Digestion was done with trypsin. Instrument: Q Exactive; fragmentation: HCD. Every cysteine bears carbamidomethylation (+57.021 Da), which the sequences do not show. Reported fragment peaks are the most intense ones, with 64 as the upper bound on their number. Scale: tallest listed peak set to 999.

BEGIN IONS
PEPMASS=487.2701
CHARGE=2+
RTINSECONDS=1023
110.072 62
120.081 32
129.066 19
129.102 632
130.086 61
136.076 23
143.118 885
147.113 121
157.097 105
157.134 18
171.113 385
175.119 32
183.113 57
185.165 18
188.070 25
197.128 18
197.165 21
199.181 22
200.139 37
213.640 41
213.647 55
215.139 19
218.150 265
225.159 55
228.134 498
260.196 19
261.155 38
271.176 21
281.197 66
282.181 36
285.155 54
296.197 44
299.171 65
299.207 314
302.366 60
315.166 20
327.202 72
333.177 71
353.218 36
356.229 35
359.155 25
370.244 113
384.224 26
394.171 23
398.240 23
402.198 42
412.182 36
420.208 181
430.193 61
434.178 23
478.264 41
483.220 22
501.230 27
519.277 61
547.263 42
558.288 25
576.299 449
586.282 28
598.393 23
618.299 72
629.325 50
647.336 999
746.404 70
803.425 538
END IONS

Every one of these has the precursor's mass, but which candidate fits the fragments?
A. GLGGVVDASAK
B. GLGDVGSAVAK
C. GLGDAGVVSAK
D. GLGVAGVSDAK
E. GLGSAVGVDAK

Option: D; peptide: GLGVAGVSDAK.

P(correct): 99%
Fragment matches:
147.11 → y(1)+
218.15 → y(2)+
333.18 → y(3)+
420.21 → y(4)+
519.28 → y(5)+
576.30 → y(6)+
647.34 → y(7)+
746.40 → y(8)+
803.43 → y(9)+
171.11 → b(2)+
228.13 → b(3)+
327.20 → b(4)+
398.24 → b(5)+
129.10 → y(1)-H2O+
130.09 → y(1)-NH3+
315.17 → y(3)-H2O+
402.20 → y(4)-H2O+
558.29 → y(6)-H2O+
629.33 → y(7)-H2O+
143.12 → a(2)+
200.14 → a(3)+
299.21 → a(4)+
370.24 → a(5)+
478.26 → prec-H2O++
129.07 → int. AG
157.10 → int. GV
285.16 → int. GVAG
359.16 → int. GVSD